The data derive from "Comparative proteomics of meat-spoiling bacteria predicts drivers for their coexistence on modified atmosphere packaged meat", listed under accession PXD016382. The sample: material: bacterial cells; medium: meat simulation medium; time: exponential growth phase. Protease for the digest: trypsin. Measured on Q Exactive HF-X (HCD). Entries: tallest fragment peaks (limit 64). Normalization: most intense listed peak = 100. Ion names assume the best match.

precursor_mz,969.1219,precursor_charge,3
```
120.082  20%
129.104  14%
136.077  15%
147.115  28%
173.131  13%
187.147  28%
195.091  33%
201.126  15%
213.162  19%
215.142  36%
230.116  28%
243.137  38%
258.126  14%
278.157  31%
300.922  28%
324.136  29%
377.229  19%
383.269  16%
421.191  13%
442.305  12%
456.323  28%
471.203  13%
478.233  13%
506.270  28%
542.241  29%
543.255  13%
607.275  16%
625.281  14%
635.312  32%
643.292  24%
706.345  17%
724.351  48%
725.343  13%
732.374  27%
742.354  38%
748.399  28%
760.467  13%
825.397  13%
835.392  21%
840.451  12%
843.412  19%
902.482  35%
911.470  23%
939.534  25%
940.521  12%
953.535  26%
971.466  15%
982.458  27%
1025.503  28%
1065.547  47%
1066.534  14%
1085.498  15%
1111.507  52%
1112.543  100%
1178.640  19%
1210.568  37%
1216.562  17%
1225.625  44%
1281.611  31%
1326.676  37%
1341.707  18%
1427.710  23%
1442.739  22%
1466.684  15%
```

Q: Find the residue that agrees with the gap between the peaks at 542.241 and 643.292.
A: Subtraction gives 101.051, which matches the residue mass of threonine (T) (101.048).

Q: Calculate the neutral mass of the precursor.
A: Applying (m/z − 1.00728) × 3 yields 2904.344 Da.

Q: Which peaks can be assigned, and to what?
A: {"y1": 147.115, "y2": 278.157, "y3": 377.229, "y4": 506.270, "y5": 635.312, "y6": 748.399, "y7": 911.470, "y8": 1025.503, "y9": 1112.543, "y10": 1225.625, "y11": 1326.676, "y12": 1427.710, "b2": 195.091, "b3": 324.136, "b4": 471.203, "b5": 542.241, "b6": 643.292, "b7": 742.354, "b8": 843.412, "b9": 971.466, "b10": 1085.498, "b10^2+": 543.255, "b11": 1216.562, "y1-H2O": 129.104, "b6-H2O": 625.281, "b7-H2O": 724.351, "b8-H2O": 825.397, "int. TV-CO": 173.131, "int. TV": 201.126, "int. TQ": 230.116, "int. LE": 243.137, "F immonium": 120.082, "Y immonium": 136.077}

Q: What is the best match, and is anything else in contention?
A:
1) GHEFATVTQNMDM[Oxidation]TTLSNYLEEVMK (prob. 0.85)
2) GHEFATVTQNM[Oxidation]DMTTLSNYLEEVMK (prob. 0.15)
Positional isomers that this scan does not fully resolve.
Another precursor seems to contribute: TLEEGQAVEFEVETSDR [z=2] - b2 215.142, y4 478.233, y5 607.275, y6 706.345, y7 835.392, y8 982.458, y9 1111.507, y10 1210.568, y11 1281.611, y13 1466.684